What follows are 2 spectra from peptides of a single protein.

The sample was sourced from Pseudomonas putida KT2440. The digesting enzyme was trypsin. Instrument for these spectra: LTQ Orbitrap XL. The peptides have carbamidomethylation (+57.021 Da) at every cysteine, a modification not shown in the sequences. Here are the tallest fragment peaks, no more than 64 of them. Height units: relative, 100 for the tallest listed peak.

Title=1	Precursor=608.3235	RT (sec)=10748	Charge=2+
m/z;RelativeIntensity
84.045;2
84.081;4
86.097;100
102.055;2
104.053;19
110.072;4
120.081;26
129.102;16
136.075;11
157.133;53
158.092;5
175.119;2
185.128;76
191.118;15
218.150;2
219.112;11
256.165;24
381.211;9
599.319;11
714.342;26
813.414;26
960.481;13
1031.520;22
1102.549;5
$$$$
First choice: LAAFVDAFYAK 99%
Peak assignments: 84.081: immonium K-NH3; 86.097: immonium L/I; 120.081: immonium F; 129.102: y_1-H2O; 136.075: immonium Y; 157.133: a_2; 185.128: b_2; 191.118: internal AF-CO; 218.150: y_2; 219.112: internal AF; 256.165: b_3; 381.211: y_3; 599.319: y_5; 714.342: y_6; 813.414: y_7; 960.481: y_8; 1031.520: y_9; 1102.549: y_10

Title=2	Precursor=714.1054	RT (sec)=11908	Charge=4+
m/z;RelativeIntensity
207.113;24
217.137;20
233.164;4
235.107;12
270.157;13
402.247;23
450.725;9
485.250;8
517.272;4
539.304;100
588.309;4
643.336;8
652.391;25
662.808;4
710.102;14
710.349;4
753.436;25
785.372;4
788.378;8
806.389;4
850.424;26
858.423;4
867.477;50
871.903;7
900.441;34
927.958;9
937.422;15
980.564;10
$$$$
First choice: AYLHHLDKCGEMLSSMLNTIHNLR 99%
Peak assignments: 207.113: a_2; 235.107: b_2; 270.157: y_4++; 402.247: y_3; 485.250: b_4; 539.304: y_4; 643.336: y_11++; 652.391: y_5; 662.808: b_11++; 753.436: y_6; 850.424: b_7; 858.423: y_15++; 867.477: y_7; 871.903: b_15++; 937.422: b_16++; 980.564: y_8

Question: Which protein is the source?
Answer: Queuine tRNA-ribosyltransferase (tgt, Q88PL7).

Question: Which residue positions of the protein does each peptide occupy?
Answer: AYLHHLDKCGEMLSSMLNTIHNLR (311-334), LAAFVDAFYAK (352-362).

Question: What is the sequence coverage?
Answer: They cover 35 of 371 residues (9%).